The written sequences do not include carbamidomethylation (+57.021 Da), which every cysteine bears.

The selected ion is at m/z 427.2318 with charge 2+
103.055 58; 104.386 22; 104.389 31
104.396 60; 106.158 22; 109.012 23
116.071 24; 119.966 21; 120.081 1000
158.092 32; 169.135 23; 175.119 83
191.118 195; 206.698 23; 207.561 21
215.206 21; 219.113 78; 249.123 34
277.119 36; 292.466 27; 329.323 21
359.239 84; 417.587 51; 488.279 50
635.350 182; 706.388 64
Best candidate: FAFELAR (confidence 99%)
Formula: C41H60N10O10
Share of listed intensity explained: 80%
Cleavages seen: 5 of 6
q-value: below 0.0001
From protein: D-malate dehydrogenase (decarboxylating) (L490_1677, A0ABR4REE9)
Precursor neutral mass: 852.449 Da
Peaks accounted for: 175.12 (y1), 359.24 (y3), 488.28 (y4), 635.35 (y5), 706.39 (y6), 219.11 (b2), 158.09 (y1-NH3), 191.12 (a2), 249.12 (FE-CO internal), 277.12 (FE internal), 120.08 (immonium F)

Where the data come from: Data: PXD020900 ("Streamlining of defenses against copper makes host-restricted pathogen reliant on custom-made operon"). The sample originates from Bordetella bronchiseptica. Experimental condition: material: cells; medium: Stainer-Scholte medium. Protease used: trypsin. Instrument: Q Exactive.